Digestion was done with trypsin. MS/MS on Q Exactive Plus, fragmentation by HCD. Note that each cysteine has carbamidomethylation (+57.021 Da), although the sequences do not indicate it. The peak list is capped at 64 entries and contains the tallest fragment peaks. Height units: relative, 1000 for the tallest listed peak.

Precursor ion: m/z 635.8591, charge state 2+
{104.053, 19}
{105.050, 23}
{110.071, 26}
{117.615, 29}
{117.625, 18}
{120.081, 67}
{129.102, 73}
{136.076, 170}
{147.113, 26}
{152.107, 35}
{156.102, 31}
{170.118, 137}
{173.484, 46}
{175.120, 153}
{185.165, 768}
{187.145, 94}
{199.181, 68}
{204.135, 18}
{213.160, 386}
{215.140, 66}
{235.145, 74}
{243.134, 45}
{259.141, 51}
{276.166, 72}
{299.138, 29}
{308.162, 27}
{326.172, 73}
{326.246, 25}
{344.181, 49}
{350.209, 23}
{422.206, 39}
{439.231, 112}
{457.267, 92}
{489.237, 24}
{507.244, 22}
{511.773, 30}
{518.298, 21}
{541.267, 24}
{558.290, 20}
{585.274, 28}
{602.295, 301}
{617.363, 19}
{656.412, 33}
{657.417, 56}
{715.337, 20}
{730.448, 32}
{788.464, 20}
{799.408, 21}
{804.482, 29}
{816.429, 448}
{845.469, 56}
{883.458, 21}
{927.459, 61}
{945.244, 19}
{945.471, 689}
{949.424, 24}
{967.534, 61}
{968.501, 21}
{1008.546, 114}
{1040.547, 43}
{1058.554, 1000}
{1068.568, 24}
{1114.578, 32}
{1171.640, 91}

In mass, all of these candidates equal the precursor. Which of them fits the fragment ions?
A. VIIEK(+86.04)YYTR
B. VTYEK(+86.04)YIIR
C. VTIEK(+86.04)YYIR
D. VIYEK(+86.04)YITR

VIIEK(+86.04)YYTR, labeled A. Ion types: b and y; matched: 10 for A, 2 for B, 2 for C and 5 for D.

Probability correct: 90%
Assigned peaks: 175.120 is y1+, 276.166 is y2+, 439.231 is y3+, 602.295 is y4+, 816.429 is y5+, 945.471 is y6+, 1058.554 is y7+, 1171.640 is y8+, 213.160 is b2+, 326.246 is b3+, 259.141 is y2-NH3+, 422.206 is y3-NH3+, 585.274 is y4-NH3+, 799.408 is y5-NH3+, 927.459 is y6-H2O+, 1040.547 is y7-H2O+, 185.165 is a2+, 215.140 is internal-IE-CO, 243.134 is internal-IE, 326.172 is internal-EK(+86.04)-H2O, 344.181 is internal-EK(+86.04), 457.267 is internal-IEK(+86.04), 489.237 is internal-EK(+86.04)Y-H2O, 507.244 is internal-EK(+86.04)Y, 541.267 is internal-K(+86.04)YY, 136.076 is immonium Y